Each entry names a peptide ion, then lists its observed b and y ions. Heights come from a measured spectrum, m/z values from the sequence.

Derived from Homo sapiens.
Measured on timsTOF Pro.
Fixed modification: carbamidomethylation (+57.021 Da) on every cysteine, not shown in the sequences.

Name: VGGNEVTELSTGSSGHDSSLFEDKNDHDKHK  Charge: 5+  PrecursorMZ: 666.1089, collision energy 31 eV
284.17 48 y2, 412.27 9 y3, 457.20 100 b5
511.26 65 y8^2+, 527.29 28 y4, 556.27 32 b6
568.78 71 y9^2+, 633.30 87 y10^2+, 657.32 22 b7
664.35 66 y5, 706.83 53 y11^2+, 763.37 29 y12^2+
786.36 70 b8, 806.89 29 y13^2+, 814.36 38 b17^2+
850.41 56 y14^2+, 893.42 30 y7, 899.45 24 b9
1004.96 42 y17^2+, 1091.99 38 y19^2+, 1120.50 22 y20^2+
1171.03 56 y21^2+, 1214.54 52 y22^2+, 1271.08 54 y23^2+

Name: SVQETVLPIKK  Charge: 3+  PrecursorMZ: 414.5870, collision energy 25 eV
275.21 25 y2, 315.17 28 b3, 388.29 91 y3
444.21 27 b4, 485.34 100 y4, 545.26 52 b5
598.43 34 y5, 697.50 39 y6, 798.54 26 y7
927.59 51 y8

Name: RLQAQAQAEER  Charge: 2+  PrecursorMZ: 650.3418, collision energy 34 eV
632.30 68 y5, 703.34 49 y6, 796.44 83 b7
831.40 53 y7, 867.48 92 b8, 996.52 100 b9
1125.56 71 b10